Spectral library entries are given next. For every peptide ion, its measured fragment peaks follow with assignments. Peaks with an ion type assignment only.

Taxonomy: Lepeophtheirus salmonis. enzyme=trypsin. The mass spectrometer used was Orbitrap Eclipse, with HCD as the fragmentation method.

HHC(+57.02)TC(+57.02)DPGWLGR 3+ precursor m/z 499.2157
110.0708 <4> (imm H)
133.0427 <10> (imm C(cam))
155.0811 <4> (int. PG)
159.0915 <16> (imm W)
175.1179 <6> (y1)
232.1402 <13> (y2)
268.6062 <5> (b4 2+)
275.1247 <32> (b2)
276.0651 <12> (int. C(+57.02)D)
339.6165 <5> (b5-H2O 2+)
341.1606 <10> (int. PGW)
343.1930 <50> (y6 2+)
345.2246 <33> (y3)
406.1342 <37> (b6 2+)
435.1566 <8> (b3)
454.6657 <4> (b7 2+)
531.3044 <26> (y4)
536.2024 <13> (b4)
588.3246 <59> (y5)
685.3767 <100> (y6)
793.2551 <5> (b6-H2O)
800.4020 <6> (y7)
811.2590 <36> (b6)
960.4268 <5> (y8)
965.3358 <8> (b8)
Est. probability: 0.99